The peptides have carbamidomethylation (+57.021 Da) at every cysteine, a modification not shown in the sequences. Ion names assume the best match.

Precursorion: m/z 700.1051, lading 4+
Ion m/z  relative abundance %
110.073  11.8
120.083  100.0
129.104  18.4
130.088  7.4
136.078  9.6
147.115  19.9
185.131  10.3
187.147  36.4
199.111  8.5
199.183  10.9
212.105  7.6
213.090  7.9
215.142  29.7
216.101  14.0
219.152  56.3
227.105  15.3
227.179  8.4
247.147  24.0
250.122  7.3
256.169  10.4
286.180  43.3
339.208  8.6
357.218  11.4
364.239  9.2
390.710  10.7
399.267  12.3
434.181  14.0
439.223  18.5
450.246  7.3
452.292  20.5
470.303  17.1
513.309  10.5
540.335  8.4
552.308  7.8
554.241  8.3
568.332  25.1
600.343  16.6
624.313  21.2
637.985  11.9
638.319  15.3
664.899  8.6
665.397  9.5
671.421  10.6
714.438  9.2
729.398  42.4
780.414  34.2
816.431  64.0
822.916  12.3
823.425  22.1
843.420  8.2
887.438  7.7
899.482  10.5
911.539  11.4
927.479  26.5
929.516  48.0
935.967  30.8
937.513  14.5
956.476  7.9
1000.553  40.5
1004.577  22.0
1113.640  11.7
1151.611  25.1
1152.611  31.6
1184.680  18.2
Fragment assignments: {"y1 +K": 147.115, "y3 +YE": 439.223, "y4 +I": 552.308, "y5 +L": 665.397, "y8 +PEL": 1004.577, "y13^2+": 822.916, "y14^2+ +E": 887.438, "y15^2+ +P": 935.967, "y15^3+": 624.313, "b2 +LI": 227.179, "b3 +H": 364.239, "b5 +GF": 568.332, "b7 +PD": 780.414, "b7^2+": 390.710, "b8 +F": 927.479, "y1-18": 129.104, "y1-17": 130.088, "a2": 199.183, "a5": 540.335, "imm H": 110.073, "imm F": 120.083, "imm Y": 136.078, "y13^2+ isotope": 823.425}
Proposed peptide: LIHGFPDFPETNCHQPELLIYEK
Chance of being right: 0.99
Precursor error: +11.8 ppm | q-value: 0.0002 | From protein: ATP-dependent helicase/nuclease subunit A (addA, A0AAW9JRN0) | Residues whose order the peaks leave open: G4-F5, P6-D7, T11-Q15, P16-L18, Y21-E22

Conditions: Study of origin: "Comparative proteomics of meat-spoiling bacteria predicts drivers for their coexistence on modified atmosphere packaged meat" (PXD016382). Digestion: trypsin. Instrument = Q Exactive HF-X; fragmentation = HCD.